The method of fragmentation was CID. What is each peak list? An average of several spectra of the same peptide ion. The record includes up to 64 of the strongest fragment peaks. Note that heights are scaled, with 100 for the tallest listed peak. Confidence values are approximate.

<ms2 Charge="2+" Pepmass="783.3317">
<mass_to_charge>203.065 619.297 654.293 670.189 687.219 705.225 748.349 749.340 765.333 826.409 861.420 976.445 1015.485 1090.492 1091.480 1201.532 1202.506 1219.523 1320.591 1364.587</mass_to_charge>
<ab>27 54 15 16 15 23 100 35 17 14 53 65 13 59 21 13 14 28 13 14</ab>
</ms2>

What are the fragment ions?
619.297: y5, 748.349: y6 +E, 861.420: y7 +I, 976.445: y8 +D, 1090.492: y9 +N, 1219.523: y10 +E, 203.065: b2 +SD, 705.225: b7, 1201.532: y10-H2O, 1202.506: y10-NH3, 687.219: b7-H2O, 749.340: y6+i, 1091.480: y9+i

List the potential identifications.
SDGSENDIESDIER - confident

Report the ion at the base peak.
The identity of the m/z 748.349 peak is y6: the last 6 residues (ESDIER), charge 1+.

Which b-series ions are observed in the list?
b2 and b7.

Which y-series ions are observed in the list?
y5, y6, y7, y8, y9 and y10.

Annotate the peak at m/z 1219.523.
At m/z 1219.523 the ion is y10, which denotes the last 10 residues (ENDIESDIER), charge 1+.